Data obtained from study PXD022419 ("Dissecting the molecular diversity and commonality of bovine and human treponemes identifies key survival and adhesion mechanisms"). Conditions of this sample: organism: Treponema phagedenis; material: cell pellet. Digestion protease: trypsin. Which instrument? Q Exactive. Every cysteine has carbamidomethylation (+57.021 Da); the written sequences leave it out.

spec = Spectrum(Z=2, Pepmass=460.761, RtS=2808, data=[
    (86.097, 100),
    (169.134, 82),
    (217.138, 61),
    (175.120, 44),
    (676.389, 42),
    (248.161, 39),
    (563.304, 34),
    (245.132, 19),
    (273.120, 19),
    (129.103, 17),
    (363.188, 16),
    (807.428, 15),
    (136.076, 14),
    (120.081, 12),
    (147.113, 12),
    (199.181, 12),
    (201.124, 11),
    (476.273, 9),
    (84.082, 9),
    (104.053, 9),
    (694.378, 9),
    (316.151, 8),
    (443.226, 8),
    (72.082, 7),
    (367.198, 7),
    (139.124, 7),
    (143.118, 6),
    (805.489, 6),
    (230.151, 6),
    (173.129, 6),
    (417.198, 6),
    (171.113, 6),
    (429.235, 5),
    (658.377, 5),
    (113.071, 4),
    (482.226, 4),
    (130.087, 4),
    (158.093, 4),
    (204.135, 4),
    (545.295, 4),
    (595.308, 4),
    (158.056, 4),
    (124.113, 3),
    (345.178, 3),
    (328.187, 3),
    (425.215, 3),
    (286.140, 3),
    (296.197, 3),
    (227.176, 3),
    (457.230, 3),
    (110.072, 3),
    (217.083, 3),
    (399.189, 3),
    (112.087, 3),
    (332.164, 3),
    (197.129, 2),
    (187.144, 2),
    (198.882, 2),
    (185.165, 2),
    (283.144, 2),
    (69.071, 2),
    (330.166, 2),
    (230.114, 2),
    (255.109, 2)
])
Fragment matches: 86.097 imm L/I; 217.138 a2; 676.389 y6; 245.132 b2; 129.103 y1-H2O; 363.188 y3; 147.113 y1; 476.273 y4; 84.082 imm K-NH3; 104.053 imm M; 658.377 y6-H2O; 130.087 y1-NH3; 345.178 y3-H2O; 332.164 b3; 330.166 int ITD
Suggested sequence: MLSLITDK (prob. 0.60) / other (prob. 0.40)
Precursor neutral mass: 919.507 Da
Another precursor seems to contribute: IIVLDYGK [z=2] - 204.135 y2; 227.176 b2; 367.198 y3; 482.226 y4; 595.308 y5; 694.378 y6